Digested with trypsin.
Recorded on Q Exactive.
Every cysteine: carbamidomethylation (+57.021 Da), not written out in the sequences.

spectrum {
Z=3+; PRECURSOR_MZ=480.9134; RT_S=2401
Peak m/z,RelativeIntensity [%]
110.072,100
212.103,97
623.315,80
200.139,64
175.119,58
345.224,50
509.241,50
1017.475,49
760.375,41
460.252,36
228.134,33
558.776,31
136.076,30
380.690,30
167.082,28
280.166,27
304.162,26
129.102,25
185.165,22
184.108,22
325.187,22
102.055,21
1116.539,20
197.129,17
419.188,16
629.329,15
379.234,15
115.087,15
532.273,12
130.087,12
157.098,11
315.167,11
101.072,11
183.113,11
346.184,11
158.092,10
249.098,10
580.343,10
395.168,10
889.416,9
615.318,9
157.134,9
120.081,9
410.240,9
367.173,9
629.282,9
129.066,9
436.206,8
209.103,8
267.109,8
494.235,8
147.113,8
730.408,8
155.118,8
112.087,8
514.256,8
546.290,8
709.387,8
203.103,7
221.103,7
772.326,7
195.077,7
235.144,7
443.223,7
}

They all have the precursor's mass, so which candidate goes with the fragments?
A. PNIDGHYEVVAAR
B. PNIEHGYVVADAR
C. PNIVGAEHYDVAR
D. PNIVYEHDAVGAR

Answer: C
Matched b and y ion counts: 6 for A, 6 for B, 14 for C and 8 for D.

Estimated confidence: 99%
Assigned peaks:
110.072 → H immonium
212.103 → b2
623.315 → y5
200.139 → internal NI-CO
175.119 → y1
345.224 → y3
509.241 → y9++
1017.475 → y9
760.375 → y6
460.252 → y4
228.134 → internal NI
558.776 → y10++
136.076 → Y immonium
380.690 → y6++
129.102 → internal VG-CO
184.108 → a2
325.187 → b3
102.055 → E immonium
1116.539 → y10
157.098 → internal VG
101.072 → internal GA-CO
158.092 → y1-NH3
249.098 → internal EH-H2O
395.168 → internal GAEH
889.416 → y7
615.318 → y11++
129.066 → internal GA
436.206 → y7-H2O++
267.109 → internal EH
112.087 → R-NH3 immonium
195.077 → b2-NH3
443.223 → y4-NH3